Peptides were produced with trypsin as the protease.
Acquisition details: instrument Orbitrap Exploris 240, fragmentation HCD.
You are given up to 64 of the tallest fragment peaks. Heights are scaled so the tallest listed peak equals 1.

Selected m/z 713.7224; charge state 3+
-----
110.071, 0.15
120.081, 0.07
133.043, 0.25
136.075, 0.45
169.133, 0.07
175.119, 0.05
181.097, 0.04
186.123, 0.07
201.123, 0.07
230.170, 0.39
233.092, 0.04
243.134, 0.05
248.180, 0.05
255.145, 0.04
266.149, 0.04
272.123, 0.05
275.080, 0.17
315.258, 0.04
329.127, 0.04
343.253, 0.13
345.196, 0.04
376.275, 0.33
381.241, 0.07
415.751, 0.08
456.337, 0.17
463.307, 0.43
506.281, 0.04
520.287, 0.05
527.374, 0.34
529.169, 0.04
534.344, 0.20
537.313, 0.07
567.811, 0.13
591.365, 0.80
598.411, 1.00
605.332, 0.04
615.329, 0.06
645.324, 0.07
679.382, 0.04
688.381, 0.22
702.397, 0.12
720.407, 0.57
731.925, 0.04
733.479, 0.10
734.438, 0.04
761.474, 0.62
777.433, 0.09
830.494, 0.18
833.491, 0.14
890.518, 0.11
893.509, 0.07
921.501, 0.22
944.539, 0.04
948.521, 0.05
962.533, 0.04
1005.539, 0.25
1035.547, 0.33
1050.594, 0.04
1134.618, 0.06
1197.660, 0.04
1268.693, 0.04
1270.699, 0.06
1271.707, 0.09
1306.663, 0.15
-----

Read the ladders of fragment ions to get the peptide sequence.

Precursor: m/z 713.7224; charge: 3+; neutral mass: 2138.145 Da.

y series from the C-terminal end, starting value H2O + H+ (19.018):
y1 376.275: +357.257 = K(+229.16)
y2 463.307: +87.032 = S
y3 534.344: +71.037 = A
y4 591.365: +57.021 = G
y5 720.407: +129.042 = E
y6 833.491: +113.084 = L/I
y7 948.521: +115.030 = D
y8 1005.539: +57.018 = G
Difference between MH+ and the last y ion: 1133.61 = an unassigned stretch

The b-ion series, read from the N-terminus, with a start of 1.007 (one proton):
b1 343.253: +342.246 = L/I with the terminal +229.16
b2 456.337: +113.084 = L/I
b3 527.374: +71.037 = A
b4 598.411: +71.037 = A
b5 761.474: +163.063 = Y
b6 921.501: +160.027 = C(+57.02)
b7 1035.547: +114.046 = N
b8 1134.618: +99.071 = V
b10 1306.663: +172.045 = a gap, perhaps D + G

We match the spectrum to [+229.1629]-LIAAYC[+57.0215]NVGDIEGASK[+229.1629], calculated mass 2138.145 Da. Caveat: nothing in these steps tells L from I.

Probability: 99%
Explained peaks:
m/z 133.043: imm(C(cam))
m/z 136.075: imm(Y)
m/z 230.170: tag ion
m/z 243.134: int. IE
m/z 272.123: int. VGD
m/z 275.080: int. C[+57.0215]N
m/z 315.258: a1
m/z 343.253: b1
m/z 376.275: y1
m/z 456.337: b2
m/z 463.307: y2
m/z 527.374: b3
m/z 534.344: y3
m/z 591.365: y4
m/z 598.411: b4
m/z 702.397: y5-H2O
m/z 720.407: y5
m/z 733.479: a5
m/z 761.474: b5
m/z 833.491: y6
m/z 893.509: a6
m/z 921.501: b6
m/z 948.521: y7
m/z 1005.539: y8
m/z 1035.547: b7
m/z 1134.618: b8
m/z 1306.663: b10